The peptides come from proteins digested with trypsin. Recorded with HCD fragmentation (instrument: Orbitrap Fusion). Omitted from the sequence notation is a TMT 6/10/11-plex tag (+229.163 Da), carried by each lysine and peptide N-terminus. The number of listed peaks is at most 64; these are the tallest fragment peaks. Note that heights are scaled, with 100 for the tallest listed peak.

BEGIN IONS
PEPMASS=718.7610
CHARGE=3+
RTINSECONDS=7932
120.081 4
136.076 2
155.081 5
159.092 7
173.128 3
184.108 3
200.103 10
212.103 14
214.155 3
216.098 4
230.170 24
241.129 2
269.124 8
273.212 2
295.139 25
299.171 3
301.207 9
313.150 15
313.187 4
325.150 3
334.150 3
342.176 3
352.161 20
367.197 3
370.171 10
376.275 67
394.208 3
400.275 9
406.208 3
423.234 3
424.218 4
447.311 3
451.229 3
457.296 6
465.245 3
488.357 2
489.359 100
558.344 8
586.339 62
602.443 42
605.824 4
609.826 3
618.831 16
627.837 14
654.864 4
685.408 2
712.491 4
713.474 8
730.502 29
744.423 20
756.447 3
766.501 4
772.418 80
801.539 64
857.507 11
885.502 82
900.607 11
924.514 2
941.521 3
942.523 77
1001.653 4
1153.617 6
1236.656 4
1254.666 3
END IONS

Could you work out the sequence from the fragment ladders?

Charge 3+ and m/z 718.7610 put the neutral mass of the precursor at 2153.261 Da.

Beginning at water plus a proton (19.018), read the y ions from the C-terminus:
y1 376.275: +357.257 = K(+229.16)
y2 489.359: +113.084 = L/I
y3 602.443: +113.084 = L/I
y4 730.502: +128.059 = Q
y5 801.539: +71.037 = A
y6 900.607: +99.068 = V
y7 1001.653: +101.046 = T
Last y ion to whole peptide (MH+): 1152.62 = residues not identified by this step

b ions in order from the N-terminus, measured from a proton (1.007):
b1 301.207: +300.200 = A with the terminal +229.16
b2 400.275: +99.068 = V
b3 457.296: +57.021 = G
b4 586.339: +129.043 = E
b5 772.418: +186.079 = W
b6 885.502: +113.084 = L/I
b7 942.523: +57.021 = G
b9 1153.617: +211.094 = a gap that could be N + P
b10 1254.666: +101.049 = T

Putting the steps together: AVGEWLG<gap 211.094>TVAQLLK. This is not a full sequence. Leu and Ile weigh the same, so both are written L.

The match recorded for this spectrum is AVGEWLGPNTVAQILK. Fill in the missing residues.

211.094: PN, 211.096 by calculation
The peptide's calculated mass is 2153.261 Da.

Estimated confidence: almost certain, 99%
Ion assignments: 376.28 y1, 489.36 y2, 602.44 y3, 730.50 y4, 801.54 y5, 900.61 y6, 1001.65 y7, 301.21 b1, 400.28 b2, 457.30 b3, 586.34 b4, 772.42 b5, 885.50 b6, 942.52 b7, 1153.62 b9, 1254.67 b10, 712.49 y4-H2O, 713.47 y4-NH3, 924.51 b7-H2O, 1236.66 b10-H2O, 273.21 a1, 558.34 a4, 744.42 a5, 857.51 a6, 155.08 int. GP, 184.11 int. PN-CO, 200.10 int. AQ, 212.10 int. PN, 216.10 int. NT, 269.12 int. GPN, 295.14 int. PNT-H2O, 299.17 int. VAQ, 313.15 int. PNT, 313.19 int. AQI, 370.17 int. GPNT, 159.09 imm(W), 230.17 intact tag